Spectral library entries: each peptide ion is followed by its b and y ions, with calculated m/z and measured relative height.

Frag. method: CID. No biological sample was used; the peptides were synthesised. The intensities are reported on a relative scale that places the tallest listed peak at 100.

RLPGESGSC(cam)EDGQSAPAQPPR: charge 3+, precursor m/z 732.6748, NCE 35
270.192	2	b2
284.664	1	y5 2+
333.190	13	y6 2+
368.709	1	y7 2+
369.224	49	y3
476.254	2	y9 2+
497.283	6	y4
504.765	1	y10 2+
537.238	2	b10 2+
553.309	4	b5
562.278	2	y11 2+
568.320	4	y5
594.751	1	b11 2+
623.262	3	b12 2+
626.799	1	y12 2+
640.341	2	b6
665.373	100	y6
687.291	36	b13 2+
697.363	2	b7
706.815	1	y13 2+
736.410	3	y7
750.331	1	y14 2+
766.326	98	b15 2+
784.395	2	b8
822.358	2	y16 2+
823.442	21	y8
850.371	5	b17 2+
914.400	89	b18 2+
915.390	26	y18 2+
951.501	1	y9
962.926	1	b19 2+
963.916	6	y19 2+
1008.522	1	y10
1011.453	1	b20 2+
1073.468	2	b10
1188.495	2	b11
1245.516	2	b12
1531.644	4	b15

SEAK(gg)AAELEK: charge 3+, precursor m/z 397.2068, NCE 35
147.113	2	y1
217.082	24	b2
265.632	12	b4 2+
276.155	2	y2
288.119	5	b3
295.163	4	y5 2+
301.151	9	b5 2+
330.682	4	y6 2+
336.669	12	b6 2+
389.239	13	y3
451.751	9	y7 2+
457.733	2	b8 2+
487.269	100	y8 2+
518.282	20	y4
522.254	1	b9 2+
530.257	7	b4
551.791	2	y9 2+
589.319	13	y5
601.294	3	b5
660.356	11	y6
672.331	1	b6

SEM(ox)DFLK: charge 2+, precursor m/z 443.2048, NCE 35
147.113	10	y1
217.082	32	b2
260.197	7	y2
261.650	3	y4 2+
335.167	3	y5 2+
364.117	4	b3
399.689	8	y6 2+
407.265	12	y3
479.144	6	b4
522.292	18	y4
626.213	5	b5
669.328	100	y5
739.297	10	b6
798.370	2	y6

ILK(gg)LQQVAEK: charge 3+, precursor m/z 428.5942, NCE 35
147.113	2	y1
223.634	2	y4 2+
227.175	26	b2
235.160	2	b3 2+
276.155	3	y2
287.663	4	y5 2+
291.702	6	b4 2+
347.193	60	y3
351.693	8	y6 2+
355.732	35	b5 2+
408.235	14	y7 2+
419.761	22	b6 2+
446.261	41	y4
469.313	23	b3
504.814	17	b8 2+
529.304	100	y8 2+
569.335	4	b9 2+
574.320	41	y5
582.397	7	b4
585.846	67	y9 2+
702.378	5	y6
710.456	6	b5
838.515	2	b6

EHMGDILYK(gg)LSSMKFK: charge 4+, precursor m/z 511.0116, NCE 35
199.578	2	b3 2+
243.132	1	y6 3+
267.109	1	b2
294.181	2	y2
320.678	3	y5 2+
342.145	2	b6 2+
361.539	1	y8 3+
364.194	4	y6 2+
398.149	7	b3
415.894	34	y9 3+
420.736	8	y7 2+
422.276	2	y3
453.588	38	y10 3+
467.899	2	b11 3+
480.218	3	b8 2+
491.283	41	y11 3+
496.910	3	b12 3+
541.805	15	y8 2+
548.632	4	y13 3+
553.317	5	y4
570.198	10	b5
583.288	1	b14 3+
592.312	11	y14 3+
601.287	2	b9 2+
623.337	100	y9 2+
632.311	4	b15 3+
637.999	3	y15 3+
640.349	4	y5
657.829	2	b10 2+
679.879	40	y10 2+
683.282	23	b6
701.345	15	b11 2+
727.381	3	y6
736.421	1	y11 2+
744.861	1	b12 2+
796.366	5	b7
822.445	2	y13 2+
840.465	2	y7

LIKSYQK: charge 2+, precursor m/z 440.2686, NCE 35
147.113	4	y1
227.175	12	b2
275.171	1	y2
327.184	26	y5 2+
355.270	3	b3
383.727	15	y6 2+
525.267	31	y4
605.366	2	b5
653.362	100	y5
733.424	10	b6
766.446	6	y6

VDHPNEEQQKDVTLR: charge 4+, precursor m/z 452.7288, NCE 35
215.103	1	b2
282.132	1	b5 2+
288.203	4	y2
346.654	3	b6 2+
352.162	13	b3
366.224	1	y6 2+
389.251	15	y3
402.523	4	b10 3+
411.175	7	b7 2+
430.253	5	y7 2+
440.865	6	b11 3+
475.204	1	b8 2+
486.251	35	y12 3+
488.319	4	y4
494.283	7	y8 2+
507.571	1	b13 3+
531.938	7	y13 3+
558.804	11	y9 2+
563.257	2	b5
570.280	100	y14 3+
603.346	6	y5
623.325	4	y10 2+
660.794	11	b11 2+
680.347	1	y11 2+
692.300	3	b6
710.329	3	b12 2+
728.873	10	y12 2+

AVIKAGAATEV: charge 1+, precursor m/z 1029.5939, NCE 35
412.292	7	b4
483.329	25	b5
540.350	8	b6
611.388	29	b7
618.309	6	y7
682.425	36	b8
746.404	33	y8
783.472	33	b9
859.488	21	y9
912.515	100	b10

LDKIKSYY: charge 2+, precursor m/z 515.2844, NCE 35
182.081	20	y1
229.118	10	b2
299.700	8	b5 2+
343.216	1	b6 2+
345.145	6	y2
357.213	5	b3
401.229	29	y6 2+
424.747	100	b7 2+
432.177	4	y3
458.742	13	y7 2+
470.297	15	b4
560.271	12	y4
598.392	8	b5
673.356	18	y5
685.424	3	b6
801.451	13	y6
848.488	16	b7
916.477	4	y7

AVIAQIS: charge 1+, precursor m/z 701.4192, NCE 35
284.197	3	b3
347.193	3	y3
355.234	6	b4
418.230	3	y4
483.293	18	b5
531.314	6	y5
596.377	100	b6
630.382	2	y6

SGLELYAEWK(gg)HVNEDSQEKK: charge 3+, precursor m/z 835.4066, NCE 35
258.145	5	b3
275.208	3	y2
387.187	10	b4
489.230	2	y8 2+
500.271	12	b5
532.309	4	y4
538.765	3	y9 2+
607.294	9	y10 2+
619.341	18	y5
646.320	4	b10 2+
663.335	9	b6
714.849	4	b11 2+
728.363	15	y11 2+
734.368	11	y6
764.383	5	b12 2+
821.405	28	y12 2+
863.411	8	y7
885.926	28	y13 2+
921.442	100	y14 2+
943.439	10	b15 2+
977.453	14	y8
986.955	5	b16 2+
1002.974	86	y15 2+
1049.494	4	b9
1050.985	13	b17 2+
1059.516	90	y16 2+
1076.522	6	y9
1115.506	20	b18 2+
1124.037	29	y17 2+
1179.553	7	b19 2+
1180.579	7	y18 2+
1213.581	5	y10
1291.632	3	b10
1428.691	1	b11

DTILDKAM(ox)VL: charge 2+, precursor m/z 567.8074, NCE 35
217.082	4	b2
231.170	15	y2
330.166	19	b3
378.206	3	y3
443.250	16	b4
449.243	3	y4
452.726	11	b8 2+
459.770	16	y8 2+
502.260	100	b9 2+
510.294	2	y9 2+
558.277	14	b5
577.338	3	y5
692.365	30	y6
757.409	5	b7
805.449	43	y7
904.444	33	b8
918.533	9	y8
1003.513	15	b9